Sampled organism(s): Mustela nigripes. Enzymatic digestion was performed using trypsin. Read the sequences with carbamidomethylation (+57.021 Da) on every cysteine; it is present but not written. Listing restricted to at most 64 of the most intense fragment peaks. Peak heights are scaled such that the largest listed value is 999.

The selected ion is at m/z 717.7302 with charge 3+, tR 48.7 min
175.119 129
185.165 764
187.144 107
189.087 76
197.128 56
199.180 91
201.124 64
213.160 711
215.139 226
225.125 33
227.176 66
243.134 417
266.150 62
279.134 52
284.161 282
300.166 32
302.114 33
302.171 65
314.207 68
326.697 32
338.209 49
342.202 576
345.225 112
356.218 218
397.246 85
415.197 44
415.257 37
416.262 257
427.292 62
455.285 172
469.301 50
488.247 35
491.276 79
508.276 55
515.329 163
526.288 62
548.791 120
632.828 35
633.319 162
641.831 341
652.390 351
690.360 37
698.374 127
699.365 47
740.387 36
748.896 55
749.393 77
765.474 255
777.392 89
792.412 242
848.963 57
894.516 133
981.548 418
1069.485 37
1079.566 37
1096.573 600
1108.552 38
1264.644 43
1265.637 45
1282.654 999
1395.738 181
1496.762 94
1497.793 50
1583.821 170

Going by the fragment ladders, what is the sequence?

Converting the precursor at m/z 717.7302 (3+) to neutral mass gives 2150.169 Da.

y ions: C-terminus first, starting mass water plus a proton (19.018):
y1 175.119: +156.101 = R
y3 345.225: +170.106 = a mass that would fit A + V, or G + L/I
y4 416.262: +71.037 = A
y5 515.329: +99.067 = V
y6 652.390: +137.061 = H
y7 765.474: +113.084 = L/I
y8 894.516: +129.042 = E
y9 981.548: +87.032 = S
y10 1096.573: +115.025 = D
y11 1282.654: +186.081 = W
y12 1395.738: +113.084 = L/I
y14 1583.821: +188.083 = a mass that would fit S + T
Intact peptide (MH+) less the final y ion: 567.36 = residues left unassigned

b ladder (N-terminus first), start = proton (1.007):
b2 213.160: +212.153 = a mass that would fit L/I + V
b3 342.202: +129.042 = E
b4 455.285: +113.083 = L/I

Given the precursor mass, the b ion at 455.285 and the y ion at 1583.821 break bonds that are 113.08 apart: L/I

From these steps alone: [212.153 Da]ELL[188.083 Da]LWDSELHVA[170.106 Da]R. Mass does not tell L from I, so L stands for either.

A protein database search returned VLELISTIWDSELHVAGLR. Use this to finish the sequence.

VL accounts for the 212.153 gap (calc. 212.152).
ST accounts for the 188.083 gap (calc. 188.080).
GL accounts for the 170.106 gap (calc. 170.106).
Calculated mass 2150.174 Da; observed 2150.169 Da.

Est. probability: 99%
Peak assignments: y1 at 175.119 | a2 at 185.165 | int. TI-28 at 187.144 | int. ST at 189.087 | int. TI-18 at 197.128 | int. LI-28 at 199.180 | int. IS at 201.124 | b2 at 213.160 | int. TI at 215.139 | int. LE-18 at 225.125 | int. LI at 227.176 | int. LE at 243.134 | int. IST-18 at 284.161 | int. WD at 302.114 | int. IST at 302.171 | a3 at 314.207 | y6^2 at 326.697 | int. LEL-18 at 338.209 | b3 at 342.202 | y3 at 345.225 | int. LEL at 356.218 | int. IWD at 415.197 | int. LIST at 415.257 | y4 at 416.262 | a4 at 427.292 | b4 at 455.285 | int. LELI at 469.301 | int. STIW at 488.247 | y9^2 at 491.276 | y5 at 515.329 | y10^2 at 548.791 | y11-18^2 at 632.828 | y11-17^2 at 633.319 | y11^2 at 641.831 | y6 at 652.390 | y12^2 at 698.374 | y13-17^2 at 740.387 | y13^2 at 748.896 | y13^2 iso1 at 749.393 | y7 at 765.474 | y14^2 at 792.412 | y15^2 at 848.963 | y8 at 894.516 | y9 at 981.548 | y10 at 1096.573 | y11-18 at 1264.644 | y11-17 at 1265.637 | y11 at 1282.654 | y12 at 1395.738 | y14 at 1583.821